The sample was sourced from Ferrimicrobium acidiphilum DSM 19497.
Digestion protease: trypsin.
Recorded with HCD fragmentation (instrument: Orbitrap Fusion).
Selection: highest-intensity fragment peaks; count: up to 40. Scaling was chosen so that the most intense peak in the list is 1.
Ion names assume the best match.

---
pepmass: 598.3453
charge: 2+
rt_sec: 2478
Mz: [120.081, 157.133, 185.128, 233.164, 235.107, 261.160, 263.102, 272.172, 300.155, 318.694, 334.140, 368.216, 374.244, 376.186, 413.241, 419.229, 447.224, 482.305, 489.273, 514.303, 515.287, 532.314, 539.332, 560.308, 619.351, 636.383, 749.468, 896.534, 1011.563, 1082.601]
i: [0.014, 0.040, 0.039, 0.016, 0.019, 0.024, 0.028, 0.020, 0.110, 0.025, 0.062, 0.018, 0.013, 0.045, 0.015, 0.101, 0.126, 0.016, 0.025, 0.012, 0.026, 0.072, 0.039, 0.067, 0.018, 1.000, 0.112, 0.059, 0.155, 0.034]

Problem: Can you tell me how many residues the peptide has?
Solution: The peptide has 11 residues.

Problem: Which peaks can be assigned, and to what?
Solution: 272.172 (y2 +PR), 482.305 (y4 +PL), 539.332 (y5 +G), 636.383 (y6 +P), 318.694 (y6++), 749.468 (y7 +L), 896.534 (y8 +F), 1011.563 (y9 +D), 1082.601 (y10 +A), 185.128 (b2 +LA), 300.155 (b3 +D), 447.224 (b4 +F), 560.308 (b5 +L), 619.351 (y6-NH3), 157.133 (a2), 419.229 (a4), 532.314 (a5), 233.164 (internal FL-CO), 235.107 (internal DF-CO), 261.160 (internal FL), 263.102 (internal DF), 334.140 (internal ADF), 376.186 (internal DFL), 120.081 (Imm-F)

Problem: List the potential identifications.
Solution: LADFLPGPLPR, secure, 99%